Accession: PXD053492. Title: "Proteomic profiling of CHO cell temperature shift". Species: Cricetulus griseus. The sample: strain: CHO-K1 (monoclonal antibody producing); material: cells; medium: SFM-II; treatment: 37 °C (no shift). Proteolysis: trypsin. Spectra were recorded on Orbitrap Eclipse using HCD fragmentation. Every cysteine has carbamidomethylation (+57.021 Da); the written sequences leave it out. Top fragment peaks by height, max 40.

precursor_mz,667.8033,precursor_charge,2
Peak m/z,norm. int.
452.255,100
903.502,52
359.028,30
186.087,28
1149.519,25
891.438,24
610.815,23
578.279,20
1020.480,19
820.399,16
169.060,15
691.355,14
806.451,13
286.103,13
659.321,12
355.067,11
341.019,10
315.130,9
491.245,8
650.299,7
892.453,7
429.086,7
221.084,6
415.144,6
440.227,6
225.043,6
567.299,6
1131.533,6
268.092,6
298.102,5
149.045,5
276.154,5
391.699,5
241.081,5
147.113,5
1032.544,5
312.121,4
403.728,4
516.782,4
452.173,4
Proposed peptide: GQEEAELSSQEK - high
Molecular formula: C53H87N15O25
Calculated monoisotopic mass: 1333.5998 Da
Share of listed intensity explained: 36%
Backbone bonds with an ion: 9 of 11
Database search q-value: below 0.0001
Neutral mass: 1333.592 Da
Peak labels:
186.087	b2+
1149.519	y10+
891.438	y8+
578.279	y5+
1020.480	y9+
820.399	y7+
169.060	b2-NH3+
691.355	y6+
315.130	b3+
491.245	y4+
1131.533	y10-H2O+
298.102	b3-NH3+
276.154	y2+
147.113	y1+